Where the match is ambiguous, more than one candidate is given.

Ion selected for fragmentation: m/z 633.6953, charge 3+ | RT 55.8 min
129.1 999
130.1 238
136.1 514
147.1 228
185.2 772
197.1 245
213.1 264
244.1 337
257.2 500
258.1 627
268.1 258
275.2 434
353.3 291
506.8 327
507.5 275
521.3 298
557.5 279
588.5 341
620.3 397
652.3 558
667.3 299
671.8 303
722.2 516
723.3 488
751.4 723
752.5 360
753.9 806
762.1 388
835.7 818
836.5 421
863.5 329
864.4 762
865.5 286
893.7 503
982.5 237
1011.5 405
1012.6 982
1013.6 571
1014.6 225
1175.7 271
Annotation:
y9	1012.6
y9(2+)	506.8
y10	1175.7
y10(2+)	588.5
y13(2+)	722.2
b16(2+)	863.5
b3-17	353.3
imm Y	136.1
y9 isotope	1013.6
Call: QLQSPAVYPVALSEKLR
Posterior probability: 90%
Mods: none
Chemical formula: C86H143N23O25
Error: +0.8 ppm
Explained intensity: 23%
Backbone bonds with an ion: 4 of 16
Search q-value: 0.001
From protein: Nicotinate phosphoribosyltransferase (Naprt, Q8CC86)
Position in protein: 510-526
Taxon: Mus musculus
Measured neutral mass: 1898.064 Da
Residues whose order the peaks leave open: Q1-S4, P5-V7, P9-L16

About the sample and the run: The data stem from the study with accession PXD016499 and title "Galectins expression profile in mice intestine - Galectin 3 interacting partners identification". Sample organism: Mus musculus. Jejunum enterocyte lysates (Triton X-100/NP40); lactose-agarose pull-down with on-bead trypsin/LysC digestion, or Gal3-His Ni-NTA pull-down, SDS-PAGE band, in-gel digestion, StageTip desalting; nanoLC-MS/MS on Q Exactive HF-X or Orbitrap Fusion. The sample: strain: C57BL/6; material: jejunum enterocytes. The protease used was trypsin. Fragmentation = HCD. The fragment scans are low resolution (about ±0.5 m/z).